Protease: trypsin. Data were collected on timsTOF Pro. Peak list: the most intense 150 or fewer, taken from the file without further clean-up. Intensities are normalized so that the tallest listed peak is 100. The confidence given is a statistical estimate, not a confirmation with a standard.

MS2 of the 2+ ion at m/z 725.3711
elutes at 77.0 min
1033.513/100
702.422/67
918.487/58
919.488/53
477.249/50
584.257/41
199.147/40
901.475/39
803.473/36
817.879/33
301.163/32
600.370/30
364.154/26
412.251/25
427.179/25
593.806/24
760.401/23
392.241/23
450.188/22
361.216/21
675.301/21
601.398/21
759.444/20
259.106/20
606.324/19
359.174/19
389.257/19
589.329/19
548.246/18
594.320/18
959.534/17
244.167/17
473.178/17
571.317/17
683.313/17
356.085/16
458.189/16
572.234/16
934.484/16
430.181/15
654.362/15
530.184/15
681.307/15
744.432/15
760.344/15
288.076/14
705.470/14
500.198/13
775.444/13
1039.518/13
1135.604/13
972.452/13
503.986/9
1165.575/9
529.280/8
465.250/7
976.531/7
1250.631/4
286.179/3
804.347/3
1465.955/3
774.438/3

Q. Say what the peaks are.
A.
| m/z | ion |
|---|---|
| 361.216 | y3 |
| 589.329 | y5 |
| 702.422 | y6 |
| 803.473 | y7 |
| 918.487 | y8 |
| 1033.513 | y9 |
| 286.179 | b3 |
| 571.317 | y5-H2O |
| 901.475 | y8-NH3 |
| 919.488 | y8 13C |

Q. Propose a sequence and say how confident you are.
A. VSVMDDTLIDSVR (confident)